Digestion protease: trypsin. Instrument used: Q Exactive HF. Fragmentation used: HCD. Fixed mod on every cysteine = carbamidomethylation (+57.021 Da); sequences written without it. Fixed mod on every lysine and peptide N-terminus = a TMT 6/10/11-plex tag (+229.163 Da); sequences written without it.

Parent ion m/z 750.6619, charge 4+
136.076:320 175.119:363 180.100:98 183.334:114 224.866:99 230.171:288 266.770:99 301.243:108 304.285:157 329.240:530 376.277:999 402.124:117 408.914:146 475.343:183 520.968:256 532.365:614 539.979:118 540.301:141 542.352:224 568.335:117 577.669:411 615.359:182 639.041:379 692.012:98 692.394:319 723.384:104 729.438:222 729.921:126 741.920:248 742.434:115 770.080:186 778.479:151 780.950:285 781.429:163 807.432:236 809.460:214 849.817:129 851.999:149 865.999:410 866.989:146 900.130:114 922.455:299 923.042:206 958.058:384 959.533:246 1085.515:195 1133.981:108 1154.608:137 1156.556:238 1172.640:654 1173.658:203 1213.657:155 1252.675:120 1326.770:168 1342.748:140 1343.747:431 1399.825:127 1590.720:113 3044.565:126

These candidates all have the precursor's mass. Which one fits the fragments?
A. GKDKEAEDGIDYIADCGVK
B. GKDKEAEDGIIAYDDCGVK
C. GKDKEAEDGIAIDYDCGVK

Candidate B.

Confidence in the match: very high
Fragment assignments: Y immonium (136.076) | whole tag (230.171) | y1 (376.277) | y2 (475.343) | b8+++ (520.968) | y3 (532.365) | b9+++ (539.979) | b10+++ (577.669) | b11+++ (615.359) | b12+++ (639.041) | y4 (692.394) | b15+++ (770.080) | b8++ (780.950) | y5 (807.432) | b9++ (809.460) | b10++ (865.999) | y6 (922.455) | b12++ (958.058) | y7 (1085.515) | b15++ (1154.608) | y8 (1156.556)